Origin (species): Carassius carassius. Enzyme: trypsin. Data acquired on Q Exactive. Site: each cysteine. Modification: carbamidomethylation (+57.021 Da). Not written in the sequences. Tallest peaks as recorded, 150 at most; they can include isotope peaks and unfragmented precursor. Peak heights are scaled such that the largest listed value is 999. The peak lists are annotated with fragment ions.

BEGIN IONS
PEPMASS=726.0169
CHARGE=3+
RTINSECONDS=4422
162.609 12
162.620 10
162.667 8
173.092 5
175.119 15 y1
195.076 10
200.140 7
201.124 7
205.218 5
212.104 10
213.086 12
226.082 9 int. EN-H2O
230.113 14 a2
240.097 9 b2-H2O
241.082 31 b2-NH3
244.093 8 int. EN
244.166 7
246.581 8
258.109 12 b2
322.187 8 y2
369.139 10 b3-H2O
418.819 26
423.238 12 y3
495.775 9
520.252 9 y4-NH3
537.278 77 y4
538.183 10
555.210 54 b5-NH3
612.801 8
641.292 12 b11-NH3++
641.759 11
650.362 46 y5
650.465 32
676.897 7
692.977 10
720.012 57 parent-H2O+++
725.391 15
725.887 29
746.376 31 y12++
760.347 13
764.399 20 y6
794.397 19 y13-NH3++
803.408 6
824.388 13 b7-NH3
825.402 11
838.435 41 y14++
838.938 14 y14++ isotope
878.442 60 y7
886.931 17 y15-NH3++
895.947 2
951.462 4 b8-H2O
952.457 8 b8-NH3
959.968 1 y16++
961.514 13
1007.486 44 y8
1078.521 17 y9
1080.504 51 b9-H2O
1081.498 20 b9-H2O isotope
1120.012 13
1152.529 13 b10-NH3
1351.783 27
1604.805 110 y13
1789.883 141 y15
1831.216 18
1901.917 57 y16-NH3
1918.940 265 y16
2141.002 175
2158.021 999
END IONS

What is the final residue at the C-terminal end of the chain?
That is arginine (R).

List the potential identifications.
QEENALRQEAENNLNTFR
Reliability: confident, 99%
Alternatives: none close

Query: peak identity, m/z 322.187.
m/z 322.187 = y2; the last 2 residues (FR), charge 1+.

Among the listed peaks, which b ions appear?
b2.